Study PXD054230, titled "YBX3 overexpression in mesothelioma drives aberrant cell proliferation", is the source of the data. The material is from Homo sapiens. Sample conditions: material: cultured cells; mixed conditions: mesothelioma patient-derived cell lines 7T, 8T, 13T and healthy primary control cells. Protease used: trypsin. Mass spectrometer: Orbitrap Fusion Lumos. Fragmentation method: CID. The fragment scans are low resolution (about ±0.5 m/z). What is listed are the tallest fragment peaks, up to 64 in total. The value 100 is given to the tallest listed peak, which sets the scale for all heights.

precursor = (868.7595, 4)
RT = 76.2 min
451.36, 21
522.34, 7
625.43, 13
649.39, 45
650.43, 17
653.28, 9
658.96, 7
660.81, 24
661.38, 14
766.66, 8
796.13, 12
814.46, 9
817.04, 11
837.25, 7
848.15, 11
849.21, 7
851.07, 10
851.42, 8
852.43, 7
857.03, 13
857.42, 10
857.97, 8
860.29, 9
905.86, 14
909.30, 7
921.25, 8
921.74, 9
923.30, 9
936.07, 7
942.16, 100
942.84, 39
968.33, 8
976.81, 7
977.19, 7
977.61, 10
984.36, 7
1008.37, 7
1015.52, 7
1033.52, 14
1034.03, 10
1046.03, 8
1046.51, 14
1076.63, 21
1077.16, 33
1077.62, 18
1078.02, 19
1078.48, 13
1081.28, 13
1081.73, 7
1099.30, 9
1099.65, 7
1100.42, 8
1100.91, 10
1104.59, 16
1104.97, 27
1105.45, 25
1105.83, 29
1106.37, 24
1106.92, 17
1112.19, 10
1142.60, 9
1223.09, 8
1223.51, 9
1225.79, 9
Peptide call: (tmtpro)-TQDPAK(tmtpro)APNTPDILEIEFK(tmtpro)K(tmtpro)
Posterior probability: 0.90
PTMs: a TMTpro tag on the N-terminus, a TMTpro tag on K6, a TMTpro tag on K19 and a TMTpro tag on K20
Formula: C133[13C]28H263N29[15N]8O45
Mass error: -1.2 ppm
Matched intensity: 32%
Backbone bonds with an ion: 8 of 19
From protein: Argininosuccinate synthase (ASS1, P00966)
Position in protein: 210-229
Taxon: Homo sapiens
Order taken from the database: T1-D3, P4-K6, P8-N9, P11-D12, I13-E15, I16-K19
Peak assignments:
ion	m/z
y1+	451.36
b6++	625.43
b3+	649.39
b3+ M+1	650.43
b7++	660.81
b9++	766.66
b10++	817.04
b12++	923.30
y17+++	942.16
y13++	1076.63
b15++	1100.91
y14++	1112.19